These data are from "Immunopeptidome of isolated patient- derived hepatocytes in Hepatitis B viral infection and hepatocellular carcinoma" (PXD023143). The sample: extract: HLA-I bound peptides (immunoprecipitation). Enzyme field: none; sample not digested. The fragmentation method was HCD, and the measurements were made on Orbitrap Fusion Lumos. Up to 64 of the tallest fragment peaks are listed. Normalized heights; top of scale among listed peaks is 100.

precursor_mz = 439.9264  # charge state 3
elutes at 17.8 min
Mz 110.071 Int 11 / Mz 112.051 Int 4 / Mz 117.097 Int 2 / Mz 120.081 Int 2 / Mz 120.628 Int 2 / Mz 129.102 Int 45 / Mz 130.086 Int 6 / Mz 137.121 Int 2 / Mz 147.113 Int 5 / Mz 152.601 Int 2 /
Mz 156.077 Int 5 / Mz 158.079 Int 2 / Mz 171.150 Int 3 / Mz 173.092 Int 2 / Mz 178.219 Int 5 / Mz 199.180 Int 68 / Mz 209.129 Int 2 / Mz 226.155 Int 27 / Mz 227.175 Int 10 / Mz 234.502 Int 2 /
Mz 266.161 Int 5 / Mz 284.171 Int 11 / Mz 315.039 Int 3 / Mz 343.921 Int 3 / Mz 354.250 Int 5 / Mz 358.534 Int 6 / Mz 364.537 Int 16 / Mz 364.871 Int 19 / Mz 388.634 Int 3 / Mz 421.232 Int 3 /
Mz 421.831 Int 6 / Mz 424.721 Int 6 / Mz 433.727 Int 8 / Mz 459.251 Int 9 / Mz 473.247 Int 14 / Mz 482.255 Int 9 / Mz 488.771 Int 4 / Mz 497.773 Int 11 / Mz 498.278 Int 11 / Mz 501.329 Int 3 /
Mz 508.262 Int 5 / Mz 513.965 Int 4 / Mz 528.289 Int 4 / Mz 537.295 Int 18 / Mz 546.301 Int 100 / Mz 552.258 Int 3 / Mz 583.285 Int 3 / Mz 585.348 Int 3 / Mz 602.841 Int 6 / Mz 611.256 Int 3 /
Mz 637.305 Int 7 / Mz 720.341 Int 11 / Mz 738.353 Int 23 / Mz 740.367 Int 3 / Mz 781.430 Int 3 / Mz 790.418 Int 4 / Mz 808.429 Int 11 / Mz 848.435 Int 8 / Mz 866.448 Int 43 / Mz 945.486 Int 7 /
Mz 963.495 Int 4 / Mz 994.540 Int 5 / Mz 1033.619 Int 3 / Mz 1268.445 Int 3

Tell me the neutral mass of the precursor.
In daltons, 1316.757, from (m/z − 1.00728) × 3.

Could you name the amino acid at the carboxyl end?
Lysine, symbol K.

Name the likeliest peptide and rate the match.
LLPKKTESHHK (prob. 0.99)

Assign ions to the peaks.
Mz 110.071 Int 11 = Imm-H / Mz 112.051 Int 4 = none / Mz 117.097 Int 2 = none / Mz 120.081 Int 2 = none / Mz 120.628 Int 2 = none / Mz 129.102 Int 45 = y1-H2O / Mz 130.086 Int 6 = y1-NH3 / Mz 137.121 Int 2 = none / Mz 147.113 Int 5 = y1 / Mz 152.601 Int 2 = none /
Mz 156.077 Int 5 = none / Mz 158.079 Int 2 = none / Mz 171.150 Int 3 = none / Mz 173.092 Int 2 = none / Mz 178.219 Int 5 = none / Mz 199.180 Int 68 = a2 / Mz 209.129 Int 2 = none / Mz 226.155 Int 27 = internal-PK / Mz 227.175 Int 10 = b2 / Mz 234.502 Int 2 = none /
Mz 266.161 Int 5 = y2-H2O / Mz 284.171 Int 11 = y2 / Mz 315.039 Int 3 = none / Mz 343.921 Int 3 = none / Mz 354.250 Int 5 = internal-PKK / Mz 358.534 Int 6 = none / Mz 364.537 Int 16 = y9+++ / Mz 364.871 Int 19 = y9+++ M+1 / Mz 388.634 Int 3 = none / Mz 421.232 Int 3 = y3 /
Mz 421.831 Int 6 = none / Mz 424.721 Int 6 = y7-H2O++ / Mz 433.727 Int 8 = y7++ / Mz 459.251 Int 9 = none / Mz 473.247 Int 14 = none / Mz 482.255 Int 9 = none / Mz 488.771 Int 4 = y8-H2O++ / Mz 497.773 Int 11 = y8++ / Mz 498.278 Int 11 = y8++ M+1 / Mz 501.329 Int 3 = none /
Mz 508.262 Int 5 = y4 / Mz 513.965 Int 4 = none / Mz 528.289 Int 4 = none / Mz 537.295 Int 18 = y9-H2O++ / Mz 546.301 Int 100 = y9++ / Mz 552.258 Int 3 = none / Mz 583.285 Int 3 = none / Mz 585.348 Int 3 = none / Mz 602.841 Int 6 = y10++ / Mz 611.256 Int 3 = none /
Mz 637.305 Int 7 = y5 / Mz 720.341 Int 11 = y6-H2O / Mz 738.353 Int 23 = y6 / Mz 740.367 Int 3 = none / Mz 781.430 Int 3 = none / Mz 790.418 Int 4 = none / Mz 808.429 Int 11 = none / Mz 848.435 Int 8 = y7-H2O / Mz 866.448 Int 43 = y7 / Mz 945.486 Int 7 = none /
Mz 963.495 Int 4 = none / Mz 994.540 Int 5 = y8 / Mz 1033.619 Int 3 = none / Mz 1268.445 Int 3 = none